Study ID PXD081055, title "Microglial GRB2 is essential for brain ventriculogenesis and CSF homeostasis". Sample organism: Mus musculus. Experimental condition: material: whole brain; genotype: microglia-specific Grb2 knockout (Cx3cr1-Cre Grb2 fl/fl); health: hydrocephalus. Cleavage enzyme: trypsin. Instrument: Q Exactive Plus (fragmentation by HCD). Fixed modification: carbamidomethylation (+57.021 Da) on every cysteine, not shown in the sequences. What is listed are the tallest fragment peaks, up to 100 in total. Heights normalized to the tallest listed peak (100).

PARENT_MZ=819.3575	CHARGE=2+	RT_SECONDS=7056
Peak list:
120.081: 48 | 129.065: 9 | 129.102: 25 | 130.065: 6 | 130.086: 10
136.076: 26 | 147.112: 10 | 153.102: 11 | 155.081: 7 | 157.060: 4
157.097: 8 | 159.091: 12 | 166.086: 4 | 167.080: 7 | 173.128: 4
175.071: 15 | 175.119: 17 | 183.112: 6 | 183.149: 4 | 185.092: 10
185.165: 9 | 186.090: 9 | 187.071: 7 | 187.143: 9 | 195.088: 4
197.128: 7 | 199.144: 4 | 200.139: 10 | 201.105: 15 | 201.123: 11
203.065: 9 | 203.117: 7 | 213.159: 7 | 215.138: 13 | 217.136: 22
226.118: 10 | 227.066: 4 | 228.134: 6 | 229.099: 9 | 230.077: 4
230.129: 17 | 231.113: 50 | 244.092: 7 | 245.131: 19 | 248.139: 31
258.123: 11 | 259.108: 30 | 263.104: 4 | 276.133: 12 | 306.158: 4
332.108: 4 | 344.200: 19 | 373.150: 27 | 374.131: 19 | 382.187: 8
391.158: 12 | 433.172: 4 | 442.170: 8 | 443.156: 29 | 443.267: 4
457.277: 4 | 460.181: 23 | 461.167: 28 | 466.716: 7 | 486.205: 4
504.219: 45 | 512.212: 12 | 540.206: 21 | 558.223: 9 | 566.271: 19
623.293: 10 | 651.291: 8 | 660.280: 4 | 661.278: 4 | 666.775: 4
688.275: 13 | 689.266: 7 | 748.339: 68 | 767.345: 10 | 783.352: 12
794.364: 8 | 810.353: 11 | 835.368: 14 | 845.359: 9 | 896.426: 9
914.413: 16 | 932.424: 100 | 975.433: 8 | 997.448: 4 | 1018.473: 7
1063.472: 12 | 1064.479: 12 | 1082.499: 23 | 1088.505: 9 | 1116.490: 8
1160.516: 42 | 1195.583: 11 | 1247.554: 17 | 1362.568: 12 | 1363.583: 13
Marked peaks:
Imm-F: 120.081
int. SP-CO: 157.097
y1+: 166.086
int. SP-H2O: 167.080
int. DS-CO: 175.071
int. SP: 185.092
int. HG: 195.088
int. PM-CO: 201.105
int. DS: 203.065
int. PM: 229.099
a2+: 248.139
b2-H2O+: 258.123
b2-NH3+: 259.108
int. FD: 263.104
b2+: 276.133
b3-H2O+: 373.150
b3-NH3+: 374.131
int. PFH: 382.187
b3+: 391.158
b4-H2O+: 460.181
b4-NH3+: 461.167
y9++: 466.716
y5-H2O+: 486.205
y5+: 504.219
b5-NH3+: 558.223
int. PSPFH: 566.271
int. PSPFHG: 623.293
y6+: 651.291
b6-H2O+: 688.275
b6-NH3+: 689.266
y7+: 748.339
prec-H2O++: 810.353
y8+: 835.368
y9-H2O+: 914.413
y9+: 932.424
y10+: 1063.472
y10+ 13C: 1064.479
b10-H2O+: 1116.490
y11+: 1160.516
y12+: 1247.554
y13+: 1362.568
Best match: QFDSPMPSPFHGGSF (near certain)
Modified residues: none
Error: +1.5 ppm
Intensity explained: 55%
From protein: Microtubule-associated protein 2 (Map2, P20357)
Protein positions: 306-320
Specificity: one end was not made by the enzyme